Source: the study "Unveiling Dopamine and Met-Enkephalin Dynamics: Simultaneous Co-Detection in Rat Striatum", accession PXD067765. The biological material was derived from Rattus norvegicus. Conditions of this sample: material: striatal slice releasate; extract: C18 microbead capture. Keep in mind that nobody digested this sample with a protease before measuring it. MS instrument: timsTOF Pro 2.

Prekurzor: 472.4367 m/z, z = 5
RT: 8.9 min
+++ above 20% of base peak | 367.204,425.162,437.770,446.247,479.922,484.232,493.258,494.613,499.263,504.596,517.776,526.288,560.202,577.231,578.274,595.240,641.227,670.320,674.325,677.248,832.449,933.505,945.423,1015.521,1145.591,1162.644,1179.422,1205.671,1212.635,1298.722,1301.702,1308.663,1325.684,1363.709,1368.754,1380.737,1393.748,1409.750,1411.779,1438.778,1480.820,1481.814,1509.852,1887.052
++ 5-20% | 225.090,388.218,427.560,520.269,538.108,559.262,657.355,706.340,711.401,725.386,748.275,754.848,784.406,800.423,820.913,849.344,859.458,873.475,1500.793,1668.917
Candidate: KRPSQRHGSKYLATASTM[+15.9949]DHA
Estimated probability: 90%
Modified residues: oxidation on M18 | Monoisotopic mass: 2357.1659 Da | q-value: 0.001 | Precursor neutral mass: 2357.147 Da
Labelled peaks: b10 3+ (388.218); y8 2+ (425.162); b9 2+ (517.776); y13-CH4SO 2+ (674.325); y6 (677.248); y13 2+ (706.340); b12-NH3 2+ (711.401); y7 (748.275); b15-H2O 2+ (832.449); y8 (849.344); b7-NH3 (873.475); y17 2+ (945.423); b10-NH3 (1145.591); b10 (1162.644); b11-NH3 (1308.663); b11 (1325.684); b12 (1438.778); a13 (1481.814); b13 (1509.852)